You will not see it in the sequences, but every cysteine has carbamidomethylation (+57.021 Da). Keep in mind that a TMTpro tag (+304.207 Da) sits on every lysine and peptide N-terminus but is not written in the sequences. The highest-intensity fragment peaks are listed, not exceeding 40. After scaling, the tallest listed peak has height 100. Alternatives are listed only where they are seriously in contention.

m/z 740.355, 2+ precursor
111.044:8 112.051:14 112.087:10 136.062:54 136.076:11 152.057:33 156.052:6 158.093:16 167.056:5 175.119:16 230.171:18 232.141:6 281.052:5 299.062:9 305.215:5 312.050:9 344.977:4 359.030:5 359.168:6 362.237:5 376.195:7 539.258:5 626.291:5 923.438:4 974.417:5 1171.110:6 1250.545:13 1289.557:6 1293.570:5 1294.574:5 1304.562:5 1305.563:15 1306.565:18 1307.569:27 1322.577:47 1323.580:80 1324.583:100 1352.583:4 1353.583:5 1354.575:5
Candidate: GGSSSSSSYGSGR
P(correct): 0.99
Mods: only the fixed ones
Theoretical neutral mass: 1478.6922 Da
Explained intensity: 17%
Bonds covered: 7 of 12
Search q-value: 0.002
Neutral mass: 1478.695 Da
Stretches of unproven order: G2-S3, G10-S11
Assigned peaks:
111.044 8 ?
112.051 14 ?
112.087 10 immonium R-NH3
136.062 54 ?
136.076 11 immonium Y
152.057 33 ?
156.052 6 ?
158.093 16 y1-NH3
167.056 5 ?
175.119 16 y1
230.171 18 ?
232.141 6 y2
281.052 5 ?
299.062 9 ?
305.215 5 whole tag
312.050 9 ?
344.977 4 ?
359.030 5 ?
359.168 6 y4-NH3
362.237 5 b1
376.195 7 y4
539.258 5 y5
626.291 5 y6
923.438 4 b8-H2O
974.417 5 y10
1171.110 6 ?
1250.545 13 ?
1289.557 6 ?
1293.570 5 ?
1294.574 5 ?
1304.562 5 ?
1305.563 15 ?
1306.565 18 ?
1307.569 27 ?
1322.577 47 ?
1323.580 80 ?
1324.583 100 ?
1352.583 4 ?
1353.583 5 ?
1354.575 5 ?

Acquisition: Species sampled: Homo sapiens. Protease used: trypsin. Note that the data were acquired on Orbitrap Exploris 480 with HCD fragmentation.